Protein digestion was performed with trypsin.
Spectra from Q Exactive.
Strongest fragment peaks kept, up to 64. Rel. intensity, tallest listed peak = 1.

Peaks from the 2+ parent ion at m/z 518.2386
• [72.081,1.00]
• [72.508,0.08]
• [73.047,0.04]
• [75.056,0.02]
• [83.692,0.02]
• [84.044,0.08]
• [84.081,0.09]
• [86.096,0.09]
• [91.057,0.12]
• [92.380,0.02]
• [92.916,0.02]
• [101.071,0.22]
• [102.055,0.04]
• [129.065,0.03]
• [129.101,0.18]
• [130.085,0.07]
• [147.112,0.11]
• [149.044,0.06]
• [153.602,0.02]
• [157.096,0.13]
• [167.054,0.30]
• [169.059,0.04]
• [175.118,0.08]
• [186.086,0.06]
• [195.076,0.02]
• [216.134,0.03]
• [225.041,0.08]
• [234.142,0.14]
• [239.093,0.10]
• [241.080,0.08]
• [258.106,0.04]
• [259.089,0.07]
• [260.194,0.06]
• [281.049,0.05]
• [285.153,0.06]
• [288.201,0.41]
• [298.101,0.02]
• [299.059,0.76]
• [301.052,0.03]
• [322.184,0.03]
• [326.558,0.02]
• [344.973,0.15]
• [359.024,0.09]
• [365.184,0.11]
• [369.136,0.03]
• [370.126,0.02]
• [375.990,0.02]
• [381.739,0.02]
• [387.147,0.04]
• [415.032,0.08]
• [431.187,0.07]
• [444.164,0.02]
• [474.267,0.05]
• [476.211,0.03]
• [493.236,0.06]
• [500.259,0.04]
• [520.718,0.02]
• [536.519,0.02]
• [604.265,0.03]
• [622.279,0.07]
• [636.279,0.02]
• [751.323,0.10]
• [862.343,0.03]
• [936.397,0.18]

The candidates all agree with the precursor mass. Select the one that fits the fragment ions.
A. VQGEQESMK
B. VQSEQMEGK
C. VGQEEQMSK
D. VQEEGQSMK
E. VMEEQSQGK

Which one? C, VGQEEQMSK.

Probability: 99%
Interpreted peaks:
immonium V: 72.081
immonium Q: 101.071
a(2): 129.101
y(8): 936.397
y(2): 234.142
b(2): 157.096
y(3): 365.184
y(1): 147.112
y(6): 751.323
immonium K-NH3: 84.081
immonium E-H2O: 84.044
y(5): 622.279
y(7)-H2O++: 431.187
y(1)-NH3: 130.085
y(4): 493.236
b(3): 285.153
internal QEE: 387.147
immonium E: 102.055
y(4)-NH3: 476.211
y(2)-H2O: 216.134
y(7)-NH3: 862.343
internal QEE-H2O: 369.136
y(5)-H2O: 604.265